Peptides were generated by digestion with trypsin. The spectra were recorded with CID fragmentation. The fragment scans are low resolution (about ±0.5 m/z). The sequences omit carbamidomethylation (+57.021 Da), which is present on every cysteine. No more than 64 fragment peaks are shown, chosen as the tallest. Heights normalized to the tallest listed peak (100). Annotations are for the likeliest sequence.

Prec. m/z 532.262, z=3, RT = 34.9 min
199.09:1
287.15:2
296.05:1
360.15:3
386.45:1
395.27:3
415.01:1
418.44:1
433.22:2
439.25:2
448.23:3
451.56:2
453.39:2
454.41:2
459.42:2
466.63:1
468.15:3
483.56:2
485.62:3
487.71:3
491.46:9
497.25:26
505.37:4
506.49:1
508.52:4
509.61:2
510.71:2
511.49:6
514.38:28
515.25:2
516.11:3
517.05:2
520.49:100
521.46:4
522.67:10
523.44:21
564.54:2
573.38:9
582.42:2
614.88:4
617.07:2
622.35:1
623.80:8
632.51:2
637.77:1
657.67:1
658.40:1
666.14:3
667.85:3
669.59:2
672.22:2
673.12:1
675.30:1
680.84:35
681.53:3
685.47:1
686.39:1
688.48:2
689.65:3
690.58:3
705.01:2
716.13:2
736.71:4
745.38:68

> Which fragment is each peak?
- 573.38: b10^2+
- 623.80: b11^2+ +T
- 680.84: b12^2+ +N
- 745.38: b13^2+ +E
- 497.25: b13^3+
- 514.38: b4-NH3
- 491.46: b13-H2O^3+
- 515.25: b4-NH3 isotope

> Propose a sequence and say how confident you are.
FVKREELGGETNES
Confidence in the match: confident, 99%
Other candidates: nothing close

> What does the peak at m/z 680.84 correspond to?
Ion b12^2+ is the peak at m/z 680.84: the first 12 residues (FVKREELGGETN), charge 2+.

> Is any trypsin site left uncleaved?
Cleavage did not occur after K3 and R4; the total is 2.